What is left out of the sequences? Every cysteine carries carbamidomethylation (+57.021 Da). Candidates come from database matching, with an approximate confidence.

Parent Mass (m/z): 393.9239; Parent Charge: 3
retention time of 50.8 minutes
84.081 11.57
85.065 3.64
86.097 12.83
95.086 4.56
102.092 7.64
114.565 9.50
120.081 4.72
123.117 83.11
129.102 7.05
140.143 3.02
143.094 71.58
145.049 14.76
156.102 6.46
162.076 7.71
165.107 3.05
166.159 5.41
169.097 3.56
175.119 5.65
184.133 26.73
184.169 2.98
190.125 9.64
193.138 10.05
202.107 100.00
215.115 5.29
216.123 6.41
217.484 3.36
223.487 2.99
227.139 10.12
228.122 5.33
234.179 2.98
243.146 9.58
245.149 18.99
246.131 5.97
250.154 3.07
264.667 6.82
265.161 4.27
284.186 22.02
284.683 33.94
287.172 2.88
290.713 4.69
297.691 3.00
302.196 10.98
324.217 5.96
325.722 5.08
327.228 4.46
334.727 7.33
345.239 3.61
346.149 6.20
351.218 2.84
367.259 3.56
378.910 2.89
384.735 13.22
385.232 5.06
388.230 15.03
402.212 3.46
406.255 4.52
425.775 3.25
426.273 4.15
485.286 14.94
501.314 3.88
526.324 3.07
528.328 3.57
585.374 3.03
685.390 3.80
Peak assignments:
immonium K-NH3	84.081
immonium L/I	86.097
b2	169.097
y1	175.119
y2-NH3	215.115
y4	388.230
y5	501.314
Top hit: APLKVGIIGVGR (0.90)
Modified residues: none | Molecular formula: C54H98N16O13 | Theoretical neutral mass: 1178.7499 Da | Share of listed intensity explained: 8% | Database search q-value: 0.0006 | From protein: Inositol 2-dehydrogenase (Esi_0022_0162, D8LIK6) | Location: 2-13 | Protein's organism: Ectocarpus siliculosus | Neutral mass: 1178.750 Da | Residues whose order the peaks leave open: A1-P2, L3-I7, G9-G11

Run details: The sample was prepared from Ectocarpus siliculosus. The sample: strain: Ec32; material: histones from isolated nuclei; extract: acid-extracted histones, SDS-PAGE gel band, protease digest. The peptides come from proteins digested with trypsin. The fragmentation method was HCD, and the measurements were made on Q Exactive HF-X.